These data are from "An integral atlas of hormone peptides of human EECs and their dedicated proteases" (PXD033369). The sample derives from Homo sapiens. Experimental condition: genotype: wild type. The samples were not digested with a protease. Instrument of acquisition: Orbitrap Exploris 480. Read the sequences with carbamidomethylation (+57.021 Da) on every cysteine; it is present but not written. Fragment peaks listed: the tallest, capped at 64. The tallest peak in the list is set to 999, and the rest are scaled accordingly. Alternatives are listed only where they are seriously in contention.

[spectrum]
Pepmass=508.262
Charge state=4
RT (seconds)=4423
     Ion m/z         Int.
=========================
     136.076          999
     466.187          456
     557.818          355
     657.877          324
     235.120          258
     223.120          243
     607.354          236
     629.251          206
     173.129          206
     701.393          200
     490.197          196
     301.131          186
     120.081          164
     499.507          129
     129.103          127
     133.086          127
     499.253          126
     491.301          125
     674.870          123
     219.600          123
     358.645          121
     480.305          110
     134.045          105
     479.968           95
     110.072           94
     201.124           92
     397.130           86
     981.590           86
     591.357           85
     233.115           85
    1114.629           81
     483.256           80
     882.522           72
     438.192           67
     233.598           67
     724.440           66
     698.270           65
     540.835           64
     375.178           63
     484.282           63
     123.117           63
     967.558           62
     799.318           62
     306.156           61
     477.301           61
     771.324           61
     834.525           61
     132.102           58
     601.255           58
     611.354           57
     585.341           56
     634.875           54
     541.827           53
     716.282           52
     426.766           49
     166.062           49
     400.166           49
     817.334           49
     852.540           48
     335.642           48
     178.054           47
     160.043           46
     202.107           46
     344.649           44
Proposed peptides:
1) PHACYSTVFDKLKHLVD (99%)
Chemical formula: C92H140N24O26S; Intensity explained: 64%; Backbone bonds with an ion: 14 of 16; Protein match: Albumin (ALB, P02769); Protein positions: 389-405; Protein's organism: Bos taurus
Peak identities: 134.045 [y1], 233.115 [y2], 483.256 [y4], 611.354 [y5], 724.440 [y6], 852.540 [y7], 426.766 [y7^2], 967.558 [y8], 484.282 [y8^2], 1114.629 [y9], 557.818 [y9^2], 607.354 [y10^2], 657.877 [y11^2], 701.393 [y12^2], 235.120 [b2], 306.156 [b3], 466.187 [b4], 233.598 [b4^2], 629.251 [b5], 716.282 [b6], 358.645 [b6^2], 817.334 [b7], 834.525 [y7-H2O], 698.270 [b6-H2O], 799.318 [b7-H2O], 400.166 [b7-H2O^2], 438.192 [a4], 601.255 [a5], 173.129 [internal TV-CO], 201.124 [internal TV], 110.072 [immonium H], 120.081 [immonium F], 136.076 [immonium Y]